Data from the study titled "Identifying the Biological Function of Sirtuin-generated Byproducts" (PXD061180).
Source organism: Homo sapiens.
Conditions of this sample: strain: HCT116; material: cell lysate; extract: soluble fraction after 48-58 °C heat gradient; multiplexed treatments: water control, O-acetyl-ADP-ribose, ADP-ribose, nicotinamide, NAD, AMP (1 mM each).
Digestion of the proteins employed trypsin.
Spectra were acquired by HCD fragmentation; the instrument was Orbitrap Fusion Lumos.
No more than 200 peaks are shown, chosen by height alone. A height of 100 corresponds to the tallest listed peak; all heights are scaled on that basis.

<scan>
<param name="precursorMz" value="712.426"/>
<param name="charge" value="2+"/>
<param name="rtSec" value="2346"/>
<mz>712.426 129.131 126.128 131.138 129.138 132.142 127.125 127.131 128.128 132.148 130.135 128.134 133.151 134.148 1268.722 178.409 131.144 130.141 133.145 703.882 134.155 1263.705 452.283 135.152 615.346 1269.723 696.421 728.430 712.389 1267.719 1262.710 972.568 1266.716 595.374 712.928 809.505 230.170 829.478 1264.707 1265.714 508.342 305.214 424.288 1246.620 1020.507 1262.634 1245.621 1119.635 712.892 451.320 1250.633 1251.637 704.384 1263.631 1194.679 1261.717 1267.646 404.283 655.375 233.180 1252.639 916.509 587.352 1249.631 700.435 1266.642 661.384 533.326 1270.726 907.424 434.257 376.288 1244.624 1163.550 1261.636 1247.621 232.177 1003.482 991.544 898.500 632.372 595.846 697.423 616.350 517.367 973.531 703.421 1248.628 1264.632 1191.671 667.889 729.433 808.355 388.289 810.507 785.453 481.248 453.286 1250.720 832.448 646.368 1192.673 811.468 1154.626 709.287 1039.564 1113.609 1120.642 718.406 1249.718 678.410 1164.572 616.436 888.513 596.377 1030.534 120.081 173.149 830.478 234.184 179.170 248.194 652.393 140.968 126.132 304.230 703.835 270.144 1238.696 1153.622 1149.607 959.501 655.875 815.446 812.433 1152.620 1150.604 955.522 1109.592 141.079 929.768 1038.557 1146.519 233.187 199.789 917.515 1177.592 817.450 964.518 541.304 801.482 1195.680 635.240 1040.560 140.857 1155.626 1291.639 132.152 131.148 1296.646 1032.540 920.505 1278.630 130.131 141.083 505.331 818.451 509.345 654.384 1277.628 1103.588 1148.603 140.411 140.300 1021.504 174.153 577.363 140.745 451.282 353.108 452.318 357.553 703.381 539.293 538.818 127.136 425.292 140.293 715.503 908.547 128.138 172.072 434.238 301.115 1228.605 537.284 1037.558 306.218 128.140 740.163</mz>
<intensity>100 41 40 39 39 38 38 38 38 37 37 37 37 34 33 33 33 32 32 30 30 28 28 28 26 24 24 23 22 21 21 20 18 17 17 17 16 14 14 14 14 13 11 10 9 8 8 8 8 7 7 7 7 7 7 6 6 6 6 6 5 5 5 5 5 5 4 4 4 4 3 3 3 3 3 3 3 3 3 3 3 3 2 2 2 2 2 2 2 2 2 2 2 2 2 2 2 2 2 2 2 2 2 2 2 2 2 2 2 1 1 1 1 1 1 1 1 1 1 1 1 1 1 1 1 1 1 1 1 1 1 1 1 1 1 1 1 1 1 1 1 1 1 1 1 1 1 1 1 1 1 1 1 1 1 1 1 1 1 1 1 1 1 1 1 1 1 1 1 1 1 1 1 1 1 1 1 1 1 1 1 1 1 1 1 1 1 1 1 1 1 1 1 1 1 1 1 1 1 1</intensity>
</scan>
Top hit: (+304.21)-FYITSGK(+304.21) (prob. 0.70) or something unlisted (prob. 0.30)
Ions assigned: {"712.43": "precursor^2", "129.13": "reporter", "126.13": "reporter", "131.14": "reporter", "129.14": "reporter", "132.14": "reporter", "127.13": "reporter", "127.13": "reporter", "128.13": "reporter", "132.15": "reporter", "130.14": "reporter", "128.13": "reporter", "133.15": "reporter", "134.15": "reporter", "131.14": "reporter", "130.14": "reporter", "133.15": "reporter", "134.16": "reporter", "452.28": "b1", "135.15": "reporter", "615.35": "b2", "696.42": "y4", "728.43": "b3", "972.57": "y6", "595.37": "y3", "712.93": "precursor^2+i", "809.51": "y5", "829.48": "b4", "508.34": "y2", "305.21": "cleaved tag", "424.29": "a1", "451.32": "y1", "916.51": "b5", "587.35": "a2", "700.44": "a3", "898.50": "b5-H2O", "697.42": "y4+i", "616.35": "b2+i", "973.53": "b6", "703.42": "precursor-H2O^2", "729.43": "b3+i", "810.51": "y5+i", "453.29": "b1+i", "811.47": "b4-H2O", "678.41": "y4-H2O", "888.51": "a5", "596.38": "y3+i", "120.08": "imm. F", "830.48": "b4+i", "126.13": "reporter", "955.52": "b6-H2O", "917.52": "b5+i", "801.48": "a4", "132.15": "reporter", "131.15": "reporter", "130.13": "reporter", "509.35": "y2+i", "577.36": "y3-H2O", "127.14": "reporter", "425.29": "a1+i", "128.14": "reporter", "306.22": "cleaved tag+i", "128.14": "reporter"}